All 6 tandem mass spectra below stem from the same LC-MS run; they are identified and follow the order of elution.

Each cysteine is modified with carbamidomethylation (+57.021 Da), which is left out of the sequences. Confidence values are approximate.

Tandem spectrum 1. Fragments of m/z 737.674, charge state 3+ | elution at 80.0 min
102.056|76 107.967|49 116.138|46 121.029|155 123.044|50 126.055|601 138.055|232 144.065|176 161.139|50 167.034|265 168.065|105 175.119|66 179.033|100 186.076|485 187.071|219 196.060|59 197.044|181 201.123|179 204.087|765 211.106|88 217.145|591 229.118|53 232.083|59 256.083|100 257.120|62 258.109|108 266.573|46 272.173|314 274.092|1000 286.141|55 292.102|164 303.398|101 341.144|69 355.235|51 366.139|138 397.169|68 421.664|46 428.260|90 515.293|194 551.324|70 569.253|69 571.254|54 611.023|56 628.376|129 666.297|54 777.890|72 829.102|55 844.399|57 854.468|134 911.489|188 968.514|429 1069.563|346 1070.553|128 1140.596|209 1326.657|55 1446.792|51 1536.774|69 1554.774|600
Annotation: a1 = 102.056; HexNAc fragment = 138.055; HexNAc fragment = 144.065; HexNAc-2H2O = 168.065; y1 = 175.119; HexNAc-H2O = 186.076; int. GE = 187.071; a2 = 201.123; HexNAc = 204.087; b2-H2O = 211.106; b2 = 229.118; int. GEA = 258.109; y2 = 272.173; NeuAc-H2O = 274.092; b3 = 286.141; NeuAc = 292.102; int. GGPE = 341.144; HexHexNAc = 366.139; b4-H2O = 397.169; y4 = 428.260; y5 = 515.293; b6-H2O = 569.253; y6 = 628.376; Y0++ = 777.890; y8 = 854.468; y9 = 911.489; y10 = 968.514; y11 = 1069.563; y12 = 1140.596; y14 = 1326.657; Y0 = 1554.774
Top candidate: EVGEATGGPELSGVPR and O-linked sugar of composition HexNAc1Hex1NeuAc1 (+656.228 Da), position not fixed by the fragments
Certainty: probable, 90%

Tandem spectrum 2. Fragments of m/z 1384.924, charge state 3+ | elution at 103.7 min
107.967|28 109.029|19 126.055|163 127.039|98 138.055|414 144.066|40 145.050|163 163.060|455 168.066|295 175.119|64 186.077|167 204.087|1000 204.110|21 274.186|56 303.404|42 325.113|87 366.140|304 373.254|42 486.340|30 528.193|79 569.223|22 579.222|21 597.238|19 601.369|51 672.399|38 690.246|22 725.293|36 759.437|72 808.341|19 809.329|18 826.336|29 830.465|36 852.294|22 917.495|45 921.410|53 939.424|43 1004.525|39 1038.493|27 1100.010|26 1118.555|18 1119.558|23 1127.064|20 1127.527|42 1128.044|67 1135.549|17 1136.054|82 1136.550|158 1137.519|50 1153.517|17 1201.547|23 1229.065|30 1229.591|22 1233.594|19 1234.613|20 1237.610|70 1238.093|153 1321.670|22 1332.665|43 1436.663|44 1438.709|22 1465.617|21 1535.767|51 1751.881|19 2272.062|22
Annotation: HexNAc fragment = 138.055; HexNAc fragment = 144.066; HexNAc-2H2O = 168.066; y1 = 175.119; HexNAc-H2O = 186.077; HexNAc = 204.087; y2 = 274.186; HexHexNAc = 366.140; y3 = 373.254; y4 = 486.340; Hex2HexNAc = 528.193; b5-H2O = 579.222; b5 = 597.238; y5 = 601.369; y6 = 672.399; b6 = 725.293; y7 = 759.437; b7-H2O = 808.341; b7-NH3 = 809.329; b7 = 826.336; y8 = 830.465; y9 = 917.495; b8-H2O = 921.410; b8 = 939.424; y10 = 1004.525; b9 = 1038.493; Y0++ = 1136.054; Y0++ 13C = 1136.550; b10 = 1153.517; y12 = 1233.594; Y1++ = 1237.610; y13 = 1332.665
Top candidate: YTCTAQTIVDNSSASADLVVR, glycosylated (about 1882 Da of glycan, composition uncertain)
Certainty: probable, 90%

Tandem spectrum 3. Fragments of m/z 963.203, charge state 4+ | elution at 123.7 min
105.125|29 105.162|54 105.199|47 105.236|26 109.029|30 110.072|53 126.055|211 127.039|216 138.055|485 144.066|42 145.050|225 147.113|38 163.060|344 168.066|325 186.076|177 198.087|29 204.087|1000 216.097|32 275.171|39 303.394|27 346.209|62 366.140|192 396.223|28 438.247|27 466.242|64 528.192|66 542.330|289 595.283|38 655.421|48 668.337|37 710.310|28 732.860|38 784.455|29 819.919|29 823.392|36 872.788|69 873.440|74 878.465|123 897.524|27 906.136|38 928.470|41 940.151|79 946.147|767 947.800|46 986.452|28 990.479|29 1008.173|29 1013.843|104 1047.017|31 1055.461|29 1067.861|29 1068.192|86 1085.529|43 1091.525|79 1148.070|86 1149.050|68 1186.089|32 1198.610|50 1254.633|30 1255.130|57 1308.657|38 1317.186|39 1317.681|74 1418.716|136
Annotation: H immonium = 110.072; HexNAc fragment = 138.055; HexNAc fragment = 144.066; y1 = 147.113; HexNAc-2H2O = 168.066; HexNAc-H2O = 186.076; b3-H2O = 198.087; HexNAc = 204.087; b3 = 216.097; y2 = 275.171; y3 = 346.209; HexHexNAc = 366.140; int. PVAQ = 396.223; a5 = 438.247; b5 = 466.242; Hex2HexNAc = 528.192; y5 = 542.330; b6 = 595.283; y6 = 655.421; b12++ = 668.337; b7 = 710.310; b13++ = 732.860; y7 = 784.455; b8 = 823.392; Y0+++ = 878.465; Y1+++ = 946.147; b9 = 986.452; Y2+++ = 1013.843; Y3+++ = 1067.861; Y3+++ 13C = 1068.192; b10 = 1085.529; b11 = 1198.610; Y0++ = 1317.186; Y0++ 13C = 1317.681; y13-NH3 = 1418.716
Top candidate: GSALHEDIYVLHEN[Glycan:HexNAc2Hex5]GTLEIPVAQK
Certainty: probable, 90%
Bond coverage: 16 of 23

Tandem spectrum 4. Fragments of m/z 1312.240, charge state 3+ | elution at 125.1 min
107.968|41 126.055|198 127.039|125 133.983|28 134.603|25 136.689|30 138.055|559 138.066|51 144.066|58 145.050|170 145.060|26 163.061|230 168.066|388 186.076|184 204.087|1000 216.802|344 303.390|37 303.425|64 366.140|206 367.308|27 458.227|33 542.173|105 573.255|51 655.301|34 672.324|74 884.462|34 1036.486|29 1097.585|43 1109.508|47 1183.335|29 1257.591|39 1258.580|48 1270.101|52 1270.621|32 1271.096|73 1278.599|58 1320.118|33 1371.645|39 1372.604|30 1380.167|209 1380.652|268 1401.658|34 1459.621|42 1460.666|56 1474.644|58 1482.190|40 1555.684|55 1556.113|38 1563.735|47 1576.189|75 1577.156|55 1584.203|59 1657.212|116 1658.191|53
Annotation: HexNAc fragment = 138.055; HexNAc fragment = 144.066; HexNAc-2H2O = 168.066; HexNAc-H2O = 186.076; HexNAc = 204.087; HexHexNAc = 366.140; b4 = 458.227; b5 = 573.255; b6-NH3 = 655.301; b6 = 672.324; b8 = 884.462; b10 = 1097.585; y10 = 1257.591; Y0++ = 1278.599; y11 = 1372.604; Y1++ = 1380.167; y12 = 1459.621
Top candidate: TENLDVIVN[Glycan:HexNAc2Hex6]VSDTESWDQHVQK
Certainty: probable, 90%
Bond coverage: 7 of 21

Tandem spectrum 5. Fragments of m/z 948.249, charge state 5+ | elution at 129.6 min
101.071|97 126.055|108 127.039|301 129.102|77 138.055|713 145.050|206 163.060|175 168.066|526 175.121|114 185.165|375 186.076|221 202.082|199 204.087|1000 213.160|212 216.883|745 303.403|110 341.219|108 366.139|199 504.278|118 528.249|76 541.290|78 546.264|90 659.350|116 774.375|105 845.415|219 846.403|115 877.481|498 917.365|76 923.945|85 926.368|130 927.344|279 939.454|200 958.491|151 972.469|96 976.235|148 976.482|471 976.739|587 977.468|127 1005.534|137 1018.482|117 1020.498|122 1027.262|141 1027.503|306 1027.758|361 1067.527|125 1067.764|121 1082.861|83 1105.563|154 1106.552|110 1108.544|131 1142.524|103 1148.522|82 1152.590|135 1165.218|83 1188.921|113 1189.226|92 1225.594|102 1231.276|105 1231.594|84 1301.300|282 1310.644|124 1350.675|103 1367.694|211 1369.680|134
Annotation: Q immonium = 101.071; HexNAc fragment = 138.055; HexNAc-2H2O = 168.066; y1 = 175.121; a2 = 185.165; HexNAc-H2O = 186.076; HexNAc = 204.087; b2 = 213.160; b3 = 341.219; HexHexNAc = 366.139; y4-H2O = 528.249; b5 = 541.290; y4 = 546.264; y5 = 659.350; y6 = 774.375; y7 = 845.415; y8 = 958.491; Y1++++ = 976.235; Y1++++ 13C = 976.482; Y1++++ 13C2 = 976.739; b8 = 1027.503; Y3++++ = 1067.527; y9 = 1105.563; b9 = 1142.524; Y1+++ = 1301.300
Top candidate: LVQAEYWHDPIKEDVYRNHSIFLADINQER plus an N-glycan near 1038 Da; its composition is open
Certainty: probable, 90%

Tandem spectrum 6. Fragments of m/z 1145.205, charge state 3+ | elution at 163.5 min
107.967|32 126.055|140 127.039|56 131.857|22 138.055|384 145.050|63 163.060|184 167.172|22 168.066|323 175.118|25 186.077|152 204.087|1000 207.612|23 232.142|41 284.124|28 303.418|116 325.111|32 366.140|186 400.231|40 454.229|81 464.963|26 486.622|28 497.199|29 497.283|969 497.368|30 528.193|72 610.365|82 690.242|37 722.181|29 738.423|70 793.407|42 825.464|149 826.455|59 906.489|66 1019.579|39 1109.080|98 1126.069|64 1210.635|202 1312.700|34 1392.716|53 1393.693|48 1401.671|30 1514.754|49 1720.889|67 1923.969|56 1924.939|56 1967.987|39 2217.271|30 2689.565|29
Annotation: HexNAc fragment = 138.055; HexNAc-2H2O = 168.066; y1 = 175.118; HexNAc-H2O = 186.077; HexNAc = 204.087; y2 = 232.142; int. PGE = 284.124; HexHexNAc = 366.140; y4 = 400.231; b5 = 454.229; y5 = 497.283; Hex2HexNAc = 528.193; y6 = 610.365; y8 = 738.423; b8 = 793.407; y9 = 825.464; b9 = 906.489; b10 = 1019.579; Y0++ = 1109.080; Y1++ = 1210.635; b13 = 1392.716; b17 = 1720.889
Top candidate: IGPGEPLELLCN[Glycan:HexNAc2Hex5]VSGALPPAGR
Certainty: probable, 90%
Bond coverage: 11 of 21

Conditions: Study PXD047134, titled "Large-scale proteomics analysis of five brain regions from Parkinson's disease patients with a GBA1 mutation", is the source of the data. The material is from Homo sapiens. Non-targeted proteomics of post-mortem brain tissue from Parkinson's disease patients with a GBA1 mutation, idiopathic Parkinson's disease patients and matched controls. The study asks how protein levels and pathways differ between these groups across five brain regions. The sample: material: brain tissue; clinical group: idiopathic Parkinson's disease. The protease here was trypsin. Acquisition details: instrument Q Exactive HF, fragmentation HCD.